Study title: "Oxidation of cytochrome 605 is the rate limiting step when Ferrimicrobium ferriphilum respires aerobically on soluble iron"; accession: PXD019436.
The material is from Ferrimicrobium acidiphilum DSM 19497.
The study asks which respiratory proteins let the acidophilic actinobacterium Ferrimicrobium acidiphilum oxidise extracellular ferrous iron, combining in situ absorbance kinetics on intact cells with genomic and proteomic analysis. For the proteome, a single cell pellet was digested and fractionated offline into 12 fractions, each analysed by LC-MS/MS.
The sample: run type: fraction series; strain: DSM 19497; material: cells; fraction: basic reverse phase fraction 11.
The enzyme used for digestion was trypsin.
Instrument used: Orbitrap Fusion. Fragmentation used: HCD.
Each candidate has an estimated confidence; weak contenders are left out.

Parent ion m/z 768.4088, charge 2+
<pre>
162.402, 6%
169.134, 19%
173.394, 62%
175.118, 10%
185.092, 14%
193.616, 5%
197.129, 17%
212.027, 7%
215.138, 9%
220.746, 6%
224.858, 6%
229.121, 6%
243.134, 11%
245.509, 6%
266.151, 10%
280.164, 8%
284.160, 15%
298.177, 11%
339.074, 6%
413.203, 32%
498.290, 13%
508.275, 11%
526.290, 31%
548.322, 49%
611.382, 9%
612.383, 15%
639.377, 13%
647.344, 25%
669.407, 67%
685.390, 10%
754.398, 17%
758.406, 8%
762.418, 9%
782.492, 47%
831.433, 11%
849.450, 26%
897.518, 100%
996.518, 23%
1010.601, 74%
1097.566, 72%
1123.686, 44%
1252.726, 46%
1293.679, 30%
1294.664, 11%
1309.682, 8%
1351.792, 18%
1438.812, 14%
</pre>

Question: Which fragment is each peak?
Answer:
y1 175.118
y4 548.322
y6 762.418
y7 849.450
y8 996.518
y9 1097.566
y11 1293.679
y11++ 647.344
b2 243.134
y7-H2O 831.433
a2 215.138
int(PVT) 298.177

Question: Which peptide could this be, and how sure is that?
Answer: IEPVTFSVDPYLR, 99%

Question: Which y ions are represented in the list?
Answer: y1, y4, y6, y7, y8, y9 and y11.